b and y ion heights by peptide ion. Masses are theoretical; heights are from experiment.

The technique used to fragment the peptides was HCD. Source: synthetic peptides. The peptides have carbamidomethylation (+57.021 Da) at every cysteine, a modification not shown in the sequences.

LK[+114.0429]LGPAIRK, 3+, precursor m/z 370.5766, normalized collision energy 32
* [147.113,9] = y1
* [292.698,57] = y5^2
* [303.214,11] = y2
* [321.208,28] = y6^2
* [356.229,19] = b2
* [377.750,23] = y7^2
* [416.298,40] = y3
* [469.313,11] = b3
* [487.335,76] = y4
* [498.819,5] = y8^2
* [526.335,16] = b4
* [584.388,65] = y5
* [641.409,100] = y6
* [754.493,51] = y7

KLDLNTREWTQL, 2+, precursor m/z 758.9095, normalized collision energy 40
* [132.102,27] = y1
* [242.186,27] = b2
* [260.160,15] = y2
* [357.213,31] = b3
* [361.208,8] = y3
* [693.362,8] = b11^2
* [832.431,12] = y6
* [933.479,31] = y7
* [970.532,15] = b8
* [1047.522,92] = y8
* [1160.606,81] = y9
* [1257.659,12] = b10
* [1275.633,100] = y10
* [1388.717,38] = y11

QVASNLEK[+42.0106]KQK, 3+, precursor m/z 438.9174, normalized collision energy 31
* [138.089,8] = y2^2
* [147.113,20] = y1
* [228.134,11] = b2
* [275.171,18] = y2
* [287.190,12] = y4^2
* [351.711,4] = y5^2
* [386.203,3] = b4
* [403.266,21] = y3
* [408.253,24] = y6^2
* [465.274,26] = y7^2
* [508.790,77] = y8^2
* [544.309,100] = y9^2
* [573.372,49] = y4
* [584.820,4] = b10^2
* [702.414,56] = y5
* [815.499,31] = y6
* [929.541,9] = y7
* [1016.573,2] = y8

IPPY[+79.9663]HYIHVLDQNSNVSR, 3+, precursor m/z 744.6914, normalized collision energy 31
* [175.119,6] = y1
* [211.144,27] = b2
* [262.151,4] = y2
* [475.262,6] = y4
* [551.250,12] = b8^2
* [562.294,10] = y5
* [566.291,2] = y10^2
* [600.784,20] = b9^2
* [634.821,16] = y11^2
* [676.337,12] = y6
* [804.396,31] = y7
* [841.424,10] = y14^2
* [851.349,24] = b6
* [919.423,45] = y8
* [964.433,6] = b7
* [1011.465,100] = y16^2
* [1032.507,63] = y9
* [1059.991,20] = y17^2
* [1131.575,27] = y10
* [1268.634,14] = y11
* [1381.718,6] = y12

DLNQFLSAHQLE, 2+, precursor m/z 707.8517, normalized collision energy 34
* [148.060,45] = y1
* [229.118,85] = b2
* [261.145,15] = y2
* [343.161,62] = b3
* [389.203,15] = y3
* [471.220,38] = b4
* [513.754,2] = b9^2
* [526.262,75] = y4
* [597.299,25] = y5
* [618.288,27] = b5
* [684.331,100] = y6
* [731.372,5] = b6
* [797.415,77] = y7
* [944.484,43] = y8
* [1026.500,2] = b9
* [1072.542,8] = y9
* [1154.559,2] = b10
* [1186.585,8] = y10

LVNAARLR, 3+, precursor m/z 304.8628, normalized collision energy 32
* [175.119,100] = y1
* [213.160,3] = b2
* [258.174,3] = y4^2
* [288.203,29] = y2
* [293.693,21] = y5^2
* [350.714,93] = y6^2
* [400.248,85] = y7^2
* [515.341,10] = y4
* [586.378,11] = y5
* [700.421,12] = y6

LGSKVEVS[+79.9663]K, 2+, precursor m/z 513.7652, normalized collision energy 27
* [147.113,23] = y1
* [171.113,58] = b2
* [258.145,18] = b3
* [314.111,20] = y2
* [357.213,5] = b7^2
* [386.240,29] = b4
* [413.180,6] = y3
* [428.712,7] = y7^2
* [457.223,17] = y8^2
* [485.308,39] = b5
* [542.222,7] = y4
* [614.351,100] = b6
* [641.291,14] = y5
* [713.419,63] = b7
* [856.418,9] = y7
* [913.439,13] = y8

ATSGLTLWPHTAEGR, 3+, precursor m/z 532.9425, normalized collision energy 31
* [173.092,19] = b2
* [175.119,5] = y1
* [232.140,8] = y2
* [317.146,2] = b4
* [335.667,16] = y6^2
* [361.183,2] = y3
* [384.193,30] = y7^2
* [432.220,5] = y4
* [477.233,19] = y8^2
* [533.268,35] = y5
* [533.775,6] = y9^2
* [584.299,19] = y10^2
* [640.841,4] = y11^2
* [669.352,7] = y12^2
* [670.327,10] = y6
* [712.868,12] = y13^2
* [767.379,100] = y7
* [953.459,23] = y8
* [1066.543,5] = y9
* [1167.591,2] = y10

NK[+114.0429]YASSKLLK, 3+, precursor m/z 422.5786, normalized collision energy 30
* [147.113,55] = y1
* [187.144,5] = y3^2
* [260.197,17] = y2
* [260.629,6] = b3^2
* [294.708,9] = y5^2
* [338.224,23] = y6^2
* [357.188,34] = b2
* [373.281,21] = y3
* [373.742,22] = y7^2
* [455.274,100] = y8^2
* [501.376,8] = y4
* [520.251,14] = b3
* [576.343,64] = y9^2
* [588.408,18] = y5
* [675.440,91] = y6
* [746.477,65] = y7
* [909.540,35] = y8

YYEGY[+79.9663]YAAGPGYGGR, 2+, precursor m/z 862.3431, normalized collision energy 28
* [175.119,2] = y1
* [232.140,3] = y2
* [289.162,23] = y3
* [327.134,33] = b2
* [452.225,5] = y4
* [456.177,10] = b3
* [509.247,4] = y5
* [513.198,5] = b4
* [606.299,45] = y6
* [634.758,2] = y12^2
* [663.321,100] = y7
* [699.280,6] = y13^2
* [734.358,70] = y8
* [756.228,14] = b5
* [780.811,5] = y14^2
* [805.395,53] = y9
* [919.291,5] = b6
* [968.458,58] = y10
* [990.328,6] = b7
* [1061.365,5] = b8
* [1118.387,2] = b9
* [1211.488,14] = y11
* [1268.510,62] = y12
* [1397.552,17] = y13
* [1560.615,2] = y14

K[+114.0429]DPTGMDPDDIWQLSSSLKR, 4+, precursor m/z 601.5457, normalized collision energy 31
* [175.119,7] = y1
* [295.685,1] = y5^2
* [303.214,2] = y2
* [339.201,4] = y6^2
* [358.172,18] = b2
* [372.671,1] = b6^2
* [395.743,4] = y7^2
* [416.298,1] = y3
* [430.184,2] = b7^2
* [455.225,2] = b3
* [459.772,4] = y8^2
* [503.330,4] = y4
* [515.607,52] = y13^3
* [552.812,19] = y9^2
* [553.949,5] = y14^3
* [556.273,12] = b4
* [590.362,11] = y5
* [609.354,8] = y10^2
* [613.294,45] = b5
* [666.867,20] = y11^2
* [677.394,31] = y6
* [682.670,2] = y18^3
* [724.381,20] = y12^2
* [744.334,19] = b6
* [772.907,100] = y13^2
* [790.478,23] = y7
* [830.420,21] = y14^2
* [859.361,21] = b7
* [895.941,2] = y15^2
* [918.537,14] = y8
* [924.451,7] = y16^2
* [974.975,1] = y17^2
* [1104.616,15] = y9
* [1186.468,1] = b10
* [1217.700,2] = y10

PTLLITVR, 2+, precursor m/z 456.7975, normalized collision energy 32
* [175.119,20] = y1
* [199.108,34] = b2
* [274.187,4] = y2
* [312.192,15] = b3
* [375.235,19] = y3
* [425.276,5] = b4
* [488.319,52] = y4
* [601.403,77] = y5
* [714.487,100] = y6
* [815.535,100] = y7

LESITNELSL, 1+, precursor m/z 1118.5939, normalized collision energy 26
* [243.134,8] = b2
* [330.166,14] = b3
* [332.218,4] = y3
* [443.250,9] = b4
* [461.261,3] = y4
* [544.298,13] = b5
* [575.304,11] = y5
* [658.341,39] = b6
* [676.351,28] = y6
* [787.383,100] = b7
* [789.435,4] = y7
* [876.467,8] = y8
* [900.467,54] = b8
* [987.499,27] = b9
* [1005.510,1] = y9

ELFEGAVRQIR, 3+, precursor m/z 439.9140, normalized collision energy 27
* [175.119,3] = y1
* [243.134,3] = b2
* [336.219,2] = y5^2
* [371.738,3] = y6^2
* [400.248,79] = y7^2
* [464.770,70] = y8^2
* [538.304,100] = y9^2
* [594.846,4] = y10^2